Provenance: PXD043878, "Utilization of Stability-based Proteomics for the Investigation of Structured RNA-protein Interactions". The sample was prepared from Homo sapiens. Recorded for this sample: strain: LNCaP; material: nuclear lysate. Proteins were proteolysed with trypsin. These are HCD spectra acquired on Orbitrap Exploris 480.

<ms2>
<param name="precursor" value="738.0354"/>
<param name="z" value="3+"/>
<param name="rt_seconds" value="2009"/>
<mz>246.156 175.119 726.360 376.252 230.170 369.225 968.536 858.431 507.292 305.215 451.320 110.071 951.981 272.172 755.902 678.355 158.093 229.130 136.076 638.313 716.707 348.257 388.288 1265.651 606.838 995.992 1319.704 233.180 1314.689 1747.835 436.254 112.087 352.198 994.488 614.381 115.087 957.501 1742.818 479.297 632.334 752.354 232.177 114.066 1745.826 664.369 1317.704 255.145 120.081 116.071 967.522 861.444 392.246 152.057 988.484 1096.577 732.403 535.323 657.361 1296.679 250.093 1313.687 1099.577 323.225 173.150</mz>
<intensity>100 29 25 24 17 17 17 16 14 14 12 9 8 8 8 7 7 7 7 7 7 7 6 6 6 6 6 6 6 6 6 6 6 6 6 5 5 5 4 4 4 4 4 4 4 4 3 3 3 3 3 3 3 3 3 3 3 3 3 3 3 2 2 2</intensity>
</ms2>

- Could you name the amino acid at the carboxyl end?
  Arginine [R].

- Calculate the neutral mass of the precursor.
  Applying (m/z − 1.00728) × 3 yields 2211.084 Da.

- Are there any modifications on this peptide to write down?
  Yes, the following: a TMTpro tag on the N-terminus and oxidation on M5.

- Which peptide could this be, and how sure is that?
  (+304.21)-SMDNM(+15.99)TVRVPETVADAR 99%

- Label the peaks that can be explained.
  246.156: y2
175.119: y1
726.360: b10 2+
858.431: y8
305.215: whole tag
158.093: y1-NH3
229.130: y2-NH3
638.313: b3
716.707: precursor-CH4SO 3+
606.838: y11 2+
112.087: imm(R-NH3)
957.501: y9
632.334: y6
752.354: b4
392.246: b1
1096.577: y10-NH3
657.361: y12 2+
1296.679: y12-NH3